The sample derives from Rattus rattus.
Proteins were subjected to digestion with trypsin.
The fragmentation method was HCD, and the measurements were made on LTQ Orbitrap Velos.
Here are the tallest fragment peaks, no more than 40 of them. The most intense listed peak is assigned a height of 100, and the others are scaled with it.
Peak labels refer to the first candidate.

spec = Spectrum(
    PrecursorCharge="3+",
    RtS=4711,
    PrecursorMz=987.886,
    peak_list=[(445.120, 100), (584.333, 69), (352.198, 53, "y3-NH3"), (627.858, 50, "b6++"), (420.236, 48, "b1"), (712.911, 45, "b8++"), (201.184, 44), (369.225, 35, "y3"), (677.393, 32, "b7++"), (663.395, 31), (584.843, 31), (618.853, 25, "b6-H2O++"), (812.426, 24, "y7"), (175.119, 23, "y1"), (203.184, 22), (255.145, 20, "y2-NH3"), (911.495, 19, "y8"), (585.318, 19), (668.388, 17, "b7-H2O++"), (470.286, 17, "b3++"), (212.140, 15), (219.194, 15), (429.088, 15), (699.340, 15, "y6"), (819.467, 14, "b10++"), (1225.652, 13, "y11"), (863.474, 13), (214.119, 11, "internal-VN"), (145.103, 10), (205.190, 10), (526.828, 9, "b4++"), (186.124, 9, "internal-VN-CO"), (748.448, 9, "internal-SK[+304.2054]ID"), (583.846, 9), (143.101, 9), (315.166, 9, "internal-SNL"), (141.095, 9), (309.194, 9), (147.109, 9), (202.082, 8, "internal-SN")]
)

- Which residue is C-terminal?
  It is arginine (R).

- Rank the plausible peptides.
  [+304.2054]-DSK[+304.2054]IDSVAVNVSNLVLDSQPPR (prob. 99%)

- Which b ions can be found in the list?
  b1, b3, b4, b6, b7, b8 and b10.

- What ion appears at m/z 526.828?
  m/z 526.828 is assigned as b4++, that is, the first 4 residues (DSKI), charge 2+.

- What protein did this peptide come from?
  ubiquitinyl hydrolase 1 (Otud6b, A0A1W2Q6D9, Rattus norvegicus), residues 107 to 128; number of other genes with the same peptide: 2.